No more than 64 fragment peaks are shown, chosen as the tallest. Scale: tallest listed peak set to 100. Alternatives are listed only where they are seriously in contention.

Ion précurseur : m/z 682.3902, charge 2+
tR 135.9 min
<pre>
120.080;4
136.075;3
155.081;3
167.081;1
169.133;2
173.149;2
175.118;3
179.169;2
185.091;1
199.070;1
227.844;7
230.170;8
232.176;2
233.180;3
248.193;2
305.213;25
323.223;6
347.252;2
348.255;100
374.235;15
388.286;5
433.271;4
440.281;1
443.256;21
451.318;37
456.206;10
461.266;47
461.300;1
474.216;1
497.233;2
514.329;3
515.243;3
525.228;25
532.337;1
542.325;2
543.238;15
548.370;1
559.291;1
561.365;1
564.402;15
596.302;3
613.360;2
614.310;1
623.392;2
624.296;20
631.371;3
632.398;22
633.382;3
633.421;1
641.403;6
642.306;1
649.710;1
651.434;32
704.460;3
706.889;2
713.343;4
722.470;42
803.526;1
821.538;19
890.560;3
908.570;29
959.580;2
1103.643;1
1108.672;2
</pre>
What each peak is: 451.318 = y1 +K(tmtpro), 564.402 = y2 +I, 651.434 = y3 +S, 722.470 = y4 +A, 821.538 = y5 +V, 908.570 = y6 +S, 456.206 = b1 +(tmtpro)-C(triox), 543.238 = b2 +S, 642.306 = b3 +V, 713.343 = b4 +A, 633.421 = y3-H2O, 704.460 = y4-H2O, 803.526 = y5-H2O, 890.560 = y6-H2O, 525.228 = b2-H2O, 624.296 = b3-H2O, 515.243 = a2, 614.310 = a3, 305.213 = tag ion
Proposed sequence: (tmtpro)-C(triox)SVASIK(tmtpro) (high, 90%)
Precursor error: -1.1 ppm
Intensity explained: 48%
Bond coverage: 6 of 6
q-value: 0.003
Protein match: Eukaryotic translation initiation factor 2 subunit 2 (EIF2S2, P20042)

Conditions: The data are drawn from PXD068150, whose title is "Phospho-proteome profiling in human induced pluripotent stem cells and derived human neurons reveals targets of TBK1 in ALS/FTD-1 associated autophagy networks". The sample derives from Homo sapiens. For digestion, trypsin was used. The technique used to fragment the peptides was HCD.